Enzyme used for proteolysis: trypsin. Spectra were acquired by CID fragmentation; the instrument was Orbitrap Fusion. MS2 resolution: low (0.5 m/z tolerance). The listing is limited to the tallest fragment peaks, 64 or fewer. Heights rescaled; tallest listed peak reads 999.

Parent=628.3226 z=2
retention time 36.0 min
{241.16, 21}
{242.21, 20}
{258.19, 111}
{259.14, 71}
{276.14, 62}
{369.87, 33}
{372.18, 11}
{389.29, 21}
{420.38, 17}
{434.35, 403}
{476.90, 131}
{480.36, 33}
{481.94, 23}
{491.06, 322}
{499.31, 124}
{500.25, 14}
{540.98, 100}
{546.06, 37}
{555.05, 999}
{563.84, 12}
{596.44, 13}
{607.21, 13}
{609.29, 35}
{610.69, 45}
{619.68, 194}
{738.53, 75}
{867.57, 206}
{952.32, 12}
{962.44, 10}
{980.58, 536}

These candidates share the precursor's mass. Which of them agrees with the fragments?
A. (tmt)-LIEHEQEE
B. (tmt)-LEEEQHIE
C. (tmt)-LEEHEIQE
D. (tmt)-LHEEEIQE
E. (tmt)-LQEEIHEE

Select D ((tmt)-LHEEEIQE).

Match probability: 0.99
Fragment annotation: 258.19 [y2-H2O] | 276.14 [y2] | 369.87 [b4^2] | 372.18 [y3-NH3] | 389.29 [y3] | 434.35 [b5^2] | 480.36 [b2] | 491.06 [b6^2] | 555.05 [b7^2] | 609.29 [b3] | 619.68 [parent-H2O^2] | 738.53 [b4] | 867.57 [b5] | 980.58 [b6]